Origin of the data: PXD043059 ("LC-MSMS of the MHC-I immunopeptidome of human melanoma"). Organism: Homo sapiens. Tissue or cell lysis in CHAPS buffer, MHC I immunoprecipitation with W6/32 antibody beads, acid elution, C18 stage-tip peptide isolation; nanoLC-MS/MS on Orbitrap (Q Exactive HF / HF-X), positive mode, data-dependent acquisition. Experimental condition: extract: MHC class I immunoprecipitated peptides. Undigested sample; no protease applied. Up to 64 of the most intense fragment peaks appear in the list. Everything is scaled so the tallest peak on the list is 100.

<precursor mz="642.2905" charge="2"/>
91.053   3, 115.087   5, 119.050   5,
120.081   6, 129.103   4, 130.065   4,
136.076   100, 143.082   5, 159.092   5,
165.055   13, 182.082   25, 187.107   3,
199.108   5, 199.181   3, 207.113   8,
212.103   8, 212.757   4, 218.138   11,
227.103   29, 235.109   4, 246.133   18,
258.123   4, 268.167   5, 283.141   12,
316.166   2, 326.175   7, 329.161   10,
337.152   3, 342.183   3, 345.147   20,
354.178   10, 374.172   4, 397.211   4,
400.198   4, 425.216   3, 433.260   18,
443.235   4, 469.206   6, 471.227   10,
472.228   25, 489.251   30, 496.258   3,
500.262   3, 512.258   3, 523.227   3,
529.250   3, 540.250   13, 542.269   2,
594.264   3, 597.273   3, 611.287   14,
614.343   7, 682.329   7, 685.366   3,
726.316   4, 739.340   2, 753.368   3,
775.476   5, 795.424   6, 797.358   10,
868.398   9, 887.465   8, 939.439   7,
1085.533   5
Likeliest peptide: AADPNAAWAAYY
Chance of being right: 99%
Modified residues: none
Monoisotopic mass: 1282.5619 Da
Share of listed intensity explained: 42%
Species: Homo sapiens
Measured neutral mass: 1282.566 Da
Residues the ladder does not order: D3-N5
Peaks accounted for:
ion	m/z
a2	115.087
immonium Y	136.076
b2	143.082
immonium W	159.092
y1	182.082
int PNA	283.141
int AAW	329.161
b4-H2O	337.152
y2	345.147
int PNAA	354.178
int AAWA	400.198
b5	469.206
b7	611.287
b8	797.358
b9	868.398
b10	939.439